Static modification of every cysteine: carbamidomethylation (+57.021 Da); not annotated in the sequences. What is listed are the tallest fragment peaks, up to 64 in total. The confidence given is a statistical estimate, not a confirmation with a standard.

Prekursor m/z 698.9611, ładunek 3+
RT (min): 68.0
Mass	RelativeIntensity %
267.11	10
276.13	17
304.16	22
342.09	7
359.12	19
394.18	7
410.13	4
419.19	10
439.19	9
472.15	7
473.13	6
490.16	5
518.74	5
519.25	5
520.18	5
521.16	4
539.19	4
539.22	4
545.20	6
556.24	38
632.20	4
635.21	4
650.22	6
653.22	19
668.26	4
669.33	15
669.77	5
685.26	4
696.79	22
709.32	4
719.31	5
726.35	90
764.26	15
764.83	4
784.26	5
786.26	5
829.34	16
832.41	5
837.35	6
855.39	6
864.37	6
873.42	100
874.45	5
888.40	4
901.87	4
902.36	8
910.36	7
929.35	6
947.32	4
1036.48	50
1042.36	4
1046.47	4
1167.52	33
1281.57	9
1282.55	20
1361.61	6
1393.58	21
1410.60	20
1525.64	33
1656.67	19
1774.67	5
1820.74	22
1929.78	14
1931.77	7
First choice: FQYMDQDMYFGLHDER, 99%
Modifications: none
Chemical formula: C93H127N23O29S2
Calculated mass: 2093.8611 Da
Intensity explained: 70%
Bond coverage: 13 of 15
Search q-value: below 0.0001
Protein match: Venom factor isoform X1 (LOC106592053, A0ABM3DZ83)
Order not shown by the fragments: F1-Q2, E15-R16
What each peak is: 873.42 y7+, 726.35 y6+, 1036.48 y8+, 556.24 y4+, 1525.64 y12+, 1167.52 y9+, 696.79 y11-H2O++, 304.16 y2+, 1393.58 y11-NH3+, 1410.60 y11+, 1282.55 y10+, 359.12 int DQD, 1656.67 y13+, 276.13 b2+, 669.33 y5+, 1929.78 y15-H2O+, 419.19 y3+, 439.19 b3+, 910.36 y14++, 490.16 int MDQD, 518.74 y8++, 1774.67 b14-NH3+, 539.22 y4-NH3+, 685.26 b5+, 1042.36 b8-NH3+, 901.87 y14-NH3++, 709.32 y6-NH3+

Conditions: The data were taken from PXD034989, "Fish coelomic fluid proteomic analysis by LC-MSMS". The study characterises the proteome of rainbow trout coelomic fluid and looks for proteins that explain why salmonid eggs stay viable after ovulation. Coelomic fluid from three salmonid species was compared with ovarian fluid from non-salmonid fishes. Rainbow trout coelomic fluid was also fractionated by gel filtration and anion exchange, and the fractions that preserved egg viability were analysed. Digestion was done with trypsin. Run on timsTOF Pro.